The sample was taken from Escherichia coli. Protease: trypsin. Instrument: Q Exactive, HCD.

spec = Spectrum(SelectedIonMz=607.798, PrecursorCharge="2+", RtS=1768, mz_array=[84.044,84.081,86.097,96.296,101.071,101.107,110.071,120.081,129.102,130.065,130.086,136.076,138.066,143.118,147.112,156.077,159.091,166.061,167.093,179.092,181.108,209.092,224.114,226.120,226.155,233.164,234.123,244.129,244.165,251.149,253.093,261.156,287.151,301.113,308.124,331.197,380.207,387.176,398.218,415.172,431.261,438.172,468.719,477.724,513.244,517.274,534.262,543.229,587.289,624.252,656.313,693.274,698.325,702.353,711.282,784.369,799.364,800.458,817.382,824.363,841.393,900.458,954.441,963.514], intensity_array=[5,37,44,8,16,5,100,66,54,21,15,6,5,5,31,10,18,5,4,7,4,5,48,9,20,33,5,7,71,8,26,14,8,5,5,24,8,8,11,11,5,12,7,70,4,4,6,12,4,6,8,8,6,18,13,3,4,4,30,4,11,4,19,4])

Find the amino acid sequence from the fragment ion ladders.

Taking the precursor at m/z 607.798 with its charge of 2+, we get a neutral mass of 1213.581 Da.

Here is the y series, read from the C-terminus and starting from water plus a proton (19.018):
y1 147.112: +128.094 = K
y2 244.165: +97.053 = P
y3 331.197: +87.032 = S
y4 517.274: +186.077 = W
y6 702.353: +185.079 = a mass that would fit A + N, or G + Q
y7 817.382: +115.029 = D
y8 954.441: +137.059 = H
What remains between the final y ion and the whole peptide (MH+)? 260.15 = a mass that would fit F + L/I

b-ion series, N-terminus onward, starting at 1.007 (a proton):
b2 261.156: +260.149 = a mass that would fit F + L/I
b3 398.218: +137.062 = H
b4 513.244: +115.026 = D
b6 698.325: +185.081 = a mass that would fit A + N, or G + Q

That gives <260.149>HD<185.081>WSPK; these steps do not settle the rest.

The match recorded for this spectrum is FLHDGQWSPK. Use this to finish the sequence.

- FL: calculated 260.152, observed 260.149
- GQ: calculated 185.080, observed 185.081
Total: 1213.588 Da calculated, 1213.581 Da from the precursor.

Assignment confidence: highly likely
Peak assignments: 147.112 y1, 244.165 y2, 331.197 y3, 517.274 y4, 702.353 y6, 817.382 y7, 954.441 y8, 477.724 y8²⁺, 534.262 y9²⁺, 261.156 b2, 398.218 b3, 513.244 b4, 698.325 b6, 129.102 y1-H2O, 130.086 y1-NH3, 226.155 y2-H2O, 799.364 y7-H2O, 468.719 y8-H2O²⁺, 380.207 b3-H2O, 233.164 a2, 251.149 int(LH), 253.093 int(HD), 301.113 int(DGQ), 438.172 int(HDGQ), 84.044 imm Q-NH3, 84.081 imm K-NH3, 86.097 imm L/I, 101.071 imm Q, 101.107 imm K, 110.071 imm H, 120.081 imm F, 159.091 imm W